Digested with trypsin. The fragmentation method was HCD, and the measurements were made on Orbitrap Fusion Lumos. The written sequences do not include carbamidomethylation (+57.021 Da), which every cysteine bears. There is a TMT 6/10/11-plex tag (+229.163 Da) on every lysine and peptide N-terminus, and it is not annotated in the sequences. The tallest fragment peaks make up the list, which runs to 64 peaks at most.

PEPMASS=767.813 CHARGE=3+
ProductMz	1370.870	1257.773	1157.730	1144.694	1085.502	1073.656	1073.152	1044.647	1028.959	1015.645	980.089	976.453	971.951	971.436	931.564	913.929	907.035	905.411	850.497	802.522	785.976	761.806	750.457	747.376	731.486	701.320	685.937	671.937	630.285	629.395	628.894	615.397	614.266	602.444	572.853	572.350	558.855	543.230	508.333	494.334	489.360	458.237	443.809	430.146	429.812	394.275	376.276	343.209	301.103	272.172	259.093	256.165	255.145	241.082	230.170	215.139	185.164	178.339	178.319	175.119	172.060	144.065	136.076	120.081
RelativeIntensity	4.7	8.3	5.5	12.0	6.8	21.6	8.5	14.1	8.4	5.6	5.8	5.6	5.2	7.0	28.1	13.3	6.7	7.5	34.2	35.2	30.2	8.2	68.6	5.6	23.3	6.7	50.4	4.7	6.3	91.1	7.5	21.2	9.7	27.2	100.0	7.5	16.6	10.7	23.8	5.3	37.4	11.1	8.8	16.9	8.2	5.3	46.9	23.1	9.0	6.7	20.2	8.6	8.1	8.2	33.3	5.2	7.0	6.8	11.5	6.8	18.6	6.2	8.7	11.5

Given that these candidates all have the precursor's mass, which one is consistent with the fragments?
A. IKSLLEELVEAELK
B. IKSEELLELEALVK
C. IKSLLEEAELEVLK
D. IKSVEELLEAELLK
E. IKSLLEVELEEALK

D
b and y ion matches: 5 for A, 4 for B, 5 for C, 23 for D and 8 for E.

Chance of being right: 0.99
Ion assignments: 572.853 = b6(2+); 629.395 = b7(2+); 750.457 = b9(2+); 685.937 = b8(2+); 376.276 = y1; 489.360 = y2; 802.522 = y5; 850.497 = b11(2+); 230.170 = tag ion; 785.976 = b10(2+); 931.564 = y6; 602.444 = y3; 508.333 = b5(2+); 731.486 = y4; 259.093 = EE internal; 1044.647 = y7; 1144.694 = b6; 443.809 = b4(2+); 1257.773 = b7; 761.806 = parent-H2O(3+); 241.082 = EE-H2O internal; 907.035 = b12(2+); 980.089 = y13(2+); 1015.645 = b5; 1157.730 = y8; 394.275 = b3(2+); 1370.870 = b8